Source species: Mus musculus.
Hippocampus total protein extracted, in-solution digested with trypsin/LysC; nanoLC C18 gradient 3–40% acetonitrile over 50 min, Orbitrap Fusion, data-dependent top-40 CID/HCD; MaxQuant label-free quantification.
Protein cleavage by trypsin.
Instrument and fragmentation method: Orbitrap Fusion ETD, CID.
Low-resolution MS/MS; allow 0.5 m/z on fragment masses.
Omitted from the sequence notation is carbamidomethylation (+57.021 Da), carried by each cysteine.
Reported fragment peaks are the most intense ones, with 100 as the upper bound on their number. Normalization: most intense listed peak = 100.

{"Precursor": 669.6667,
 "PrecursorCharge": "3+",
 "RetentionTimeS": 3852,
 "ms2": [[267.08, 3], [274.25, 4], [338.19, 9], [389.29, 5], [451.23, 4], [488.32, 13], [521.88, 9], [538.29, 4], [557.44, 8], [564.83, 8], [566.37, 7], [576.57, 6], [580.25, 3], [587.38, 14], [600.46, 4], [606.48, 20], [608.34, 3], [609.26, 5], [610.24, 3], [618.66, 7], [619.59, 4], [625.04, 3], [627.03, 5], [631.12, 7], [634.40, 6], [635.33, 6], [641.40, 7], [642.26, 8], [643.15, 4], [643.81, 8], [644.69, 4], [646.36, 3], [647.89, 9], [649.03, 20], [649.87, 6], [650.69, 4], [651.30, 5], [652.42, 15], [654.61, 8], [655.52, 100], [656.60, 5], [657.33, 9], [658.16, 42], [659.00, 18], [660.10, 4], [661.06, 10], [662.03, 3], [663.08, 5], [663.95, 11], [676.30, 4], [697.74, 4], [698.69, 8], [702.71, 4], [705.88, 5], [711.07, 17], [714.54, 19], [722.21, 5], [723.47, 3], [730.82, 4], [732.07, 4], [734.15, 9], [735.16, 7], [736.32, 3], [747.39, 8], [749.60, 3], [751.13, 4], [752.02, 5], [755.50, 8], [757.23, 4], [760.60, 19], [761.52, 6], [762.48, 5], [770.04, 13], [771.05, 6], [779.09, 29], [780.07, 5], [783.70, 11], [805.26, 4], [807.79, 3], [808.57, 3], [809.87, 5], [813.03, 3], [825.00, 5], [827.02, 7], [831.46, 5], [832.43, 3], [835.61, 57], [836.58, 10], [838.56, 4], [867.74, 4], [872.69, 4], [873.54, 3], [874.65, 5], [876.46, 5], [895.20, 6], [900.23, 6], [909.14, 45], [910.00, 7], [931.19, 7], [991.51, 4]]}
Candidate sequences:
#1 (carb)-FFLENGKHDEAWMVLK (prob. 75%)
Fragment ions:
m/z 338.19: b2
m/z 451.23: b3
m/z 557.44: b9-18^2 or y14^3
m/z 580.25: b4
m/z 606.48: y15^3
m/z 657.33: y11^2 or b11-18^2
m/z 663.95: precursor-18^3
m/z 714.54: y12^2
m/z 747.39: y6
m/z 770.04: y13-18^2
m/z 779.09: y13^2
m/z 835.61: y14^2
m/z 876.46: y7
m/z 909.14: y15^2
m/z 991.51: y8